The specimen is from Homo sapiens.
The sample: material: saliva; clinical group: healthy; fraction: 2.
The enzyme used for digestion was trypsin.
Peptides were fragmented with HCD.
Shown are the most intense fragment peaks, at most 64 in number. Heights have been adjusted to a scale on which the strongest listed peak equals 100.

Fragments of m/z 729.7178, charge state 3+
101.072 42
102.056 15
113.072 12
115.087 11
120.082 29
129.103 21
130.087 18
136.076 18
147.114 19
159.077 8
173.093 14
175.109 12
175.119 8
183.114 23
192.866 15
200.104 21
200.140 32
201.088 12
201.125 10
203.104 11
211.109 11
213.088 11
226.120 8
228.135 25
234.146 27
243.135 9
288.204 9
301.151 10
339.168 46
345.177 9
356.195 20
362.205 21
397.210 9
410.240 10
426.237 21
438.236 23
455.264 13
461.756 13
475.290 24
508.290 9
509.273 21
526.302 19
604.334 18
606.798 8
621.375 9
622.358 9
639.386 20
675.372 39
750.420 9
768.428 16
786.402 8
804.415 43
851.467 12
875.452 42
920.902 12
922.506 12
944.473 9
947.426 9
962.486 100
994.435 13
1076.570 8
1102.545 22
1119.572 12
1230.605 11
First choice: QVQVALETAQR[Deamidated]SAEAELQSK
Posterior probability: 0.99
Alternatives: none in contention
Chemical formula: C91H155N27O35
Explained intensity: 76%
Bonds covered: 16 of 19
Protein: Plectin (PLEC, Q15149)
Position in protein: 1699-1718
Organism: Homo sapiens
Order not shown by the fragments: Q1-V2, T8-Q10
Peaks accounted for:
101.072 42 a1
102.056 15 imm(E)
113.072 12 none
115.087 11 none
120.082 29 none
129.103 21 y1-H2O
130.087 18 y1-NH3
136.076 18 none
147.114 19 y1
159.077 8 int. SA
173.093 14 y3-NH3^2+
175.109 12 none
175.119 8 none
183.114 23 none
192.866 15 none
200.104 21 int. AQ
200.140 32 a2
201.088 12 int. AE
201.125 10 none
203.104 11 none
211.109 11 b2-NH3
213.088 11 none
226.120 8 none
228.135 25 b2
234.146 27 y2
243.135 9 int. LE
288.204 9 none
301.151 10 int. TAQ
339.168 46 b3-NH3
345.177 9 y3-NH3
356.195 20 b3
362.205 21 y3
397.210 9 none
410.240 10 none
426.237 21 none
438.236 23 b4-NH3
455.264 13 b4
461.756 13 none
475.290 24 y4
508.290 9 b5-H2O
509.273 21 b5-NH3
526.302 19 b5
604.334 18 y5
606.798 8 none
621.375 9 b6-H2O
622.358 9 b6-NH3
639.386 20 b6
675.372 39 y6
750.420 9 b7-H2O
768.428 16 b7
786.402 8 y7-H2O
804.415 43 y7
851.467 12 b8-H2O
875.452 42 y8
920.902 12 none
922.506 12 b9-H2O
944.473 9 y9-H2O
947.426 9 none
962.486 100 y9
994.435 13 none
1076.570 8 none
1102.545 22 y10-NH3
1119.572 12 y10
1230.605 11 y11-NH3